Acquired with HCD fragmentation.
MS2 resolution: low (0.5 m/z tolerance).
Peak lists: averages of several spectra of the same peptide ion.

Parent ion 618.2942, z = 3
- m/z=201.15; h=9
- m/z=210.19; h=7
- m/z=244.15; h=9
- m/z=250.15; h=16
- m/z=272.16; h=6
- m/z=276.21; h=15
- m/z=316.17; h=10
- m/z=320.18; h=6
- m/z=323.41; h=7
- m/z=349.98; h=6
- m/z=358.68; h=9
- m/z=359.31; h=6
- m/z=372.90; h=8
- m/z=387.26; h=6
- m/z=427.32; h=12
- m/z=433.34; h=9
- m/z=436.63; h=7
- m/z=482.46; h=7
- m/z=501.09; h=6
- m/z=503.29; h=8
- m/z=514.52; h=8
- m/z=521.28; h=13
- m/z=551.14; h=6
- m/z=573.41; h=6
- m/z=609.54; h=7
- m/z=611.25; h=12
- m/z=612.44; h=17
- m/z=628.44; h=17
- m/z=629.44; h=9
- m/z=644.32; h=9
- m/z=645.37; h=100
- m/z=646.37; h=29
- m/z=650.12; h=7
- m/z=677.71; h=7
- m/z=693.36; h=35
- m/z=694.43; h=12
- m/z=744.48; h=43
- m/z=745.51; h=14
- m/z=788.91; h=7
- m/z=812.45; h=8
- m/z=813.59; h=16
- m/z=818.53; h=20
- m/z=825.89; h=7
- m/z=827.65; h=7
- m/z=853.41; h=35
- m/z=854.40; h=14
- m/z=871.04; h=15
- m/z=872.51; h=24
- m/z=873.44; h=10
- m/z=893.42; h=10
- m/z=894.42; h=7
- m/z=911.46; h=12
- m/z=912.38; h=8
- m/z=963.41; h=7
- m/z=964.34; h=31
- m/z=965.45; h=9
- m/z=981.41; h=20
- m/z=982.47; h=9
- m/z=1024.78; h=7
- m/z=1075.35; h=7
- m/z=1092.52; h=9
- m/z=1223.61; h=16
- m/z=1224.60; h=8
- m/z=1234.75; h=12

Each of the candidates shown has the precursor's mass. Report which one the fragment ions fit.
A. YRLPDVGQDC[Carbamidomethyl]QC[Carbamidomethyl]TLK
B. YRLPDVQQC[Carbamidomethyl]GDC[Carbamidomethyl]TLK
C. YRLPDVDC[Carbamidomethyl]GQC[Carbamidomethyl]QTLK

(B)
Looking at matched b and y ions, we get 8 for A, 15 for B and 7 for C.

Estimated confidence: confident
What each peak is: y(4)+ 521.28; y(6)+ 693.36; y(7)+ 853.41; y(7)++ 427.32; y(8)+ 981.41; b(2)+ 320.18; b(3)+ 433.34; b(5)+ 645.37; b(5)++ 323.41; b(6)+ 744.48; b(6)++ 372.90; b(7)+ 872.51; b(7)++ 436.63; b(8)++ 501.09; b(10)++ 609.54; y(4)-H2O+ 503.29; y(8)-H2O+ 963.41; y(9)-NH3+ 1092.52; precursor-H2O+++ 612.44; b(5)+ 13C 646.37; y(6)+ 13C 694.43; b(6)+ 13C 745.51; y(7)+ 13C 854.40; b(7)+ 13C 873.44; y(8)+ 13C 982.47